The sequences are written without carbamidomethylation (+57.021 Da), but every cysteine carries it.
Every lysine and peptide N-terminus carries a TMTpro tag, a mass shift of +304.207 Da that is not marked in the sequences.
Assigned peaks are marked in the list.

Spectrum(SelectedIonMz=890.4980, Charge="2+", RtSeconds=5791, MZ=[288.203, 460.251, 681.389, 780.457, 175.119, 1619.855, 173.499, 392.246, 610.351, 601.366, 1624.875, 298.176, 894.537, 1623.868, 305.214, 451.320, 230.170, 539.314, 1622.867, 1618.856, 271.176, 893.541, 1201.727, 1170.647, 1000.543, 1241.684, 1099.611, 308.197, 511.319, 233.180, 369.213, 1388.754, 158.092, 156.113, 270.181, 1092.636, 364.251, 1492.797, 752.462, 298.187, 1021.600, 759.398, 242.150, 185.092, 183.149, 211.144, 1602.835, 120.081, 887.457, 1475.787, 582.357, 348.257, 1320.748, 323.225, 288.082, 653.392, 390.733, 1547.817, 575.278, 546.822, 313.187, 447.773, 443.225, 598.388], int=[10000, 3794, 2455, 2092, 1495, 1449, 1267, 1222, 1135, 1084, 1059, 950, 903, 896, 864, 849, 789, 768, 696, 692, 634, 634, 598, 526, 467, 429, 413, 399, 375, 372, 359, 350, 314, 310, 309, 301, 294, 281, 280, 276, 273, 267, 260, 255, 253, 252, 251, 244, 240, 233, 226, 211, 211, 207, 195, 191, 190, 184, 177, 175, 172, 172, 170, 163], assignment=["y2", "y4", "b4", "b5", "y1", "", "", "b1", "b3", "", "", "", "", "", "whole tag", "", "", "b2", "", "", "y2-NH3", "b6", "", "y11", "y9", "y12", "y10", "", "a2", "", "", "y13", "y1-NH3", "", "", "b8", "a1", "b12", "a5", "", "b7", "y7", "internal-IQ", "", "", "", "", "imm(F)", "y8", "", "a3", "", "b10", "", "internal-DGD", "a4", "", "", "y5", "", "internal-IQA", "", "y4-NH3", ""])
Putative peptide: SFAAVIQALDGDIR 99%
Chemical formula: C73[13C]7H131N19[15N]2O24
Theoretical neutral mass: 1778.9851 Da
Precursor mass error: -2.1 ppm
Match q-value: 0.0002
Protein match: Squalene synthase (Fdft1, Q02769)
Location: 53-66
Organism: Rattus norvegicus
Measured neutral mass: 1778.981 Da
Residues whose order the peaks leave open: G11-D12

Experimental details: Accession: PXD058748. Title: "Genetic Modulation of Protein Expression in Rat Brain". The biological source of the sample is Rattus norvegicus. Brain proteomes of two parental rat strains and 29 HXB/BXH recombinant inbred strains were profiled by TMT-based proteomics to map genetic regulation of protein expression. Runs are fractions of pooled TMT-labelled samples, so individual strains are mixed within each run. Sample conditions: material: whole brain. The protease here was trypsin. The instrument in this experiment was Orbitrap Fusion; ions were fragmented by HCD.